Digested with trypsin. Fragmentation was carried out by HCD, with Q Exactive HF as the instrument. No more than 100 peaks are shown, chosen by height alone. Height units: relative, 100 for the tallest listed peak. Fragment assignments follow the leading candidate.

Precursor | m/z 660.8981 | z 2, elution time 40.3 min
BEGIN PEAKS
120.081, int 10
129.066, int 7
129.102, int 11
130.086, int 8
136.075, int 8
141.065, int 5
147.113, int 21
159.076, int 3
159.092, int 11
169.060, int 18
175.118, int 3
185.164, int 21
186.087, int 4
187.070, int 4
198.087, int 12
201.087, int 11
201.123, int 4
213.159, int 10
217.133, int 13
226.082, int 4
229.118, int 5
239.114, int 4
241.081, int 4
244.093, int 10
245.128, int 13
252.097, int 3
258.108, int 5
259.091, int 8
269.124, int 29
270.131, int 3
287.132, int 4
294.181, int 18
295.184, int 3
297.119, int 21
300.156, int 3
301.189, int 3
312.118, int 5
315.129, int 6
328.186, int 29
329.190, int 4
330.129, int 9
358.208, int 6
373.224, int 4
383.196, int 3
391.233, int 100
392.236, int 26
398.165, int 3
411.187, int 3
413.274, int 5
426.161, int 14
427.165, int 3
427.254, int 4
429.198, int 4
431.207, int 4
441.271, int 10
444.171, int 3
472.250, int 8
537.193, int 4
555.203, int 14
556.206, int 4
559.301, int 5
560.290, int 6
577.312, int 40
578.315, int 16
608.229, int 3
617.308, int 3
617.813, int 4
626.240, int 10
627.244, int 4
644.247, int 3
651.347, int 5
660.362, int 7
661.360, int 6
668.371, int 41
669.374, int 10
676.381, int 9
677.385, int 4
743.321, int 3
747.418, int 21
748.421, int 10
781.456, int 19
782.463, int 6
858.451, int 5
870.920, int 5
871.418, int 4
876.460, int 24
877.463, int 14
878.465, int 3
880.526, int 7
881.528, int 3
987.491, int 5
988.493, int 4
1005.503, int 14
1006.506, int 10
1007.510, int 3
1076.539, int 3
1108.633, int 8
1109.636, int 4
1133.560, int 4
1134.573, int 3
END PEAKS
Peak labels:
mz,ion
147.113,y(1)
301.189,y(3)
358.208,y(4)
472.250,y(5)
668.371,y(7)
781.456,y(8)
391.233,y(8)(2+)
880.526,y(9)
1108.633,y(11)
213.159,b(2)
328.186,b(3)
441.271,b(4)
129.102,y(1)-18
130.086,y(1)-17
651.347,y(7)-17
185.164,a(2)
413.274,a(4)
269.124,internal NGP
427.254,internal VDLV
329.190,b(3) iso1
669.374,y(7) iso1
782.463,y(8) iso1
881.528,y(9) iso1
1109.636,y(11) iso1
Candidates, best first:
1. LVDLVIPVNGPGK | 99%
Molecular formula: C61H105N15O17
Theoretical neutral mass: 1319.7813 Da
Mass error: +0.3 ppm
Intensity explained: 39%
Bond coverage: 9 of 12
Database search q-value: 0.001
Precursor neutral mass: 1319.782 Da
Order not fixed by the main ion series: L1-V2, P7-V8, P11-G12